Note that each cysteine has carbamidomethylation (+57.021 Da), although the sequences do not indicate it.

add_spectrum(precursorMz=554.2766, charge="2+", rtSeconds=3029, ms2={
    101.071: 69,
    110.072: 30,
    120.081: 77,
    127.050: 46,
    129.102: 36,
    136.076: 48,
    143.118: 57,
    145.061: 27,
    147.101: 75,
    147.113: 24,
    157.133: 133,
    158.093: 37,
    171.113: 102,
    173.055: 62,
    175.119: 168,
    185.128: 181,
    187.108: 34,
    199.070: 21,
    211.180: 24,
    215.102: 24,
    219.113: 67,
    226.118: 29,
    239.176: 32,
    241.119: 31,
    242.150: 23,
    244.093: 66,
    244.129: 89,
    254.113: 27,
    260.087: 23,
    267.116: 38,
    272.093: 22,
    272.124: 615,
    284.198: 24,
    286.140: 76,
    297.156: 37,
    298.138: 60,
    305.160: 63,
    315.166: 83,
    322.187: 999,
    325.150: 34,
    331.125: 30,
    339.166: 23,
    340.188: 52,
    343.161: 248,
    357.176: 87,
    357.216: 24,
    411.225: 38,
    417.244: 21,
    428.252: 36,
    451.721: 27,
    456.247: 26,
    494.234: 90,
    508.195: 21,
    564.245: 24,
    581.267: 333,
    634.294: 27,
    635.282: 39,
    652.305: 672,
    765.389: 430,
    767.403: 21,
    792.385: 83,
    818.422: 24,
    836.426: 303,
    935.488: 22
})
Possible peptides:
1. GDVALASGDFR (99%)
PTMs: none
Calculated mass: 1106.5356 Da
Precursor error: +2.7 ppm
Bonds covered: 8 of 10
Neutral mass: 1106.539 Da
Fragment matches:
imm F	120.081
int VA-28	143.118
a2	145.061
int AL-28	157.133
y1-17	158.093
int VA	171.113
b2	173.055
y1	175.119
int AL	185.128
int DV-28	187.108
int DV	215.102
a3	244.129
b3-18	254.113
int SGD	260.087
b3	272.124
int VAL	284.198
int DVA	286.140
y2-17	305.160
a4	315.166
y2	322.187
b4-18	325.150
int ASGD	331.125
b4	343.161
a5	428.252
b5	456.247
y4	494.234
y5-17	564.245
y5	581.267
y6-18	634.294
y6-17	635.282
y6	652.305
y7	765.389
y8-18	818.422
y8	836.426
y9	935.488

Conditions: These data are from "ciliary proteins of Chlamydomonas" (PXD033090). Organism(s): Chlamydomonas reinhardtii. Sample details: strain: 21gr (CC-1690, mt+); genotype: wild type; material: cilia. The enzyme used for digestion was trypsin. Data were collected with HCD fragmentation on Q Exactive HF.